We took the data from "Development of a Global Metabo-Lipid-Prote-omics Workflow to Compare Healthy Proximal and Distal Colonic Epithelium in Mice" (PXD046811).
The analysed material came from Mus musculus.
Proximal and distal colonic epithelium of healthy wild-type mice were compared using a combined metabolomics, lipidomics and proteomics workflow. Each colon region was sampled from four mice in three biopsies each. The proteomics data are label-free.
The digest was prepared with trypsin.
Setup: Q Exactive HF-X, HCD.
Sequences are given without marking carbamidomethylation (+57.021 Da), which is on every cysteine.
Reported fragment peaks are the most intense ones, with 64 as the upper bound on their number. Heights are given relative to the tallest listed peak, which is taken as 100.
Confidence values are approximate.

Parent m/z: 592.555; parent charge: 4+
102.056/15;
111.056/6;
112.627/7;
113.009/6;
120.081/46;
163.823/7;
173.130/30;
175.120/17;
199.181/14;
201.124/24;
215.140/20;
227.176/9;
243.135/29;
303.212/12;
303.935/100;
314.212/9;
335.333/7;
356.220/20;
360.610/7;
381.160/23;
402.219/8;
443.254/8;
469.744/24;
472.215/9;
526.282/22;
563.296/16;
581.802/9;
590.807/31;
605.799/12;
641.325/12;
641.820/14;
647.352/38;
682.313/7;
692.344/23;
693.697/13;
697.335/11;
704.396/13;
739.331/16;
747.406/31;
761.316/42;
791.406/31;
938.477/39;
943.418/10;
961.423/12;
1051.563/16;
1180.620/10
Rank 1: CKLEDDLSLLEIFVEMEKR
Chance of being right: 99%
Lower-ranked matches: none
Modifications: only the fixed ones | Backbone bonds with an ion: 14 of 18 | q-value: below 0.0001 | Protein match: Caspase-8 (Casp8, O89110) | Position in protein: 131-149 | Protein's organism: Mus musculus
Peak assignments:
175.120  y(1)+
303.212  y(2)+
563.296  y(4)+
692.344  y(5)+
791.406  y(6)+
938.477  y(7)+
469.744  y(7)++
1051.563  y(8)+
526.282  y(8)++
1180.620  y(9)+
590.807  y(9)++
647.352  y(10)++
747.406  y(12)++
693.697  y(17)+++
402.219  b(3)+
761.316  b(6)+
381.160  b(6)++
961.423  b(8)+
581.802  y(9)-H2O++
943.418  b(8)-H2O+
472.215  b(8)-H2O++
173.130  int. LS-CO
199.181  int. LL-CO
201.124  int. LS
215.140  int. LE-CO
227.176  int. LL
243.135  int. LE
356.220  int. LLE
443.254  int. SLLE
102.056  imm. E
120.081  imm. F